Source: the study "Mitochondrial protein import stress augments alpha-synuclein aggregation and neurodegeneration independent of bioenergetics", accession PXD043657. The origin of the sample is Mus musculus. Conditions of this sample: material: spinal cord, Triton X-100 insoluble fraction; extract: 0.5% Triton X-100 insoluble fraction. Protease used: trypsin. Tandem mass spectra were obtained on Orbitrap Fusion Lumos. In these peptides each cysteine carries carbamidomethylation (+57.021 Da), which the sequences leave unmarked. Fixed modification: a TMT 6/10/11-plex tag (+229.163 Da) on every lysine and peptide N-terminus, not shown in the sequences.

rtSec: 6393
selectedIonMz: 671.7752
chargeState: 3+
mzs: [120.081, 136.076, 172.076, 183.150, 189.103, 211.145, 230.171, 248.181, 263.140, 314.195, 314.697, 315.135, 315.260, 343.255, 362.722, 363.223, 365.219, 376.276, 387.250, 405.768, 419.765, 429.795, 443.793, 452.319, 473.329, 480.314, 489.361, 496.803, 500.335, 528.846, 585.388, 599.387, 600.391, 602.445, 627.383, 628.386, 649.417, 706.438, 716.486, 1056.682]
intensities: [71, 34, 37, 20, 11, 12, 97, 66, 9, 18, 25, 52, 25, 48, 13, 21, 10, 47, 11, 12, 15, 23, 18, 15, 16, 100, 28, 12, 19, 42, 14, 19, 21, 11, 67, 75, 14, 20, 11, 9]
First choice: KEGLLGLQNLLK
Match probability: 99%
PTMs: only the fixed ones
Calculated mass: 2012.2966 Da
Mass error: +3.5 ppm
Observed mass: 2012.304 Da
Ions assigned:
* 230.171 = cleaved tag
* 376.276 = y1+
* 528.846 = b6++
* 489.361 = y2+
* 706.438 = b9++
* 500.335 = b5++
* 443.793 = b4++
* 585.388 = b7++
* 649.417 = b8++
* 387.250 = b3++
* 716.486 = y4+
* 602.445 = y3+
* 1056.682 = b6+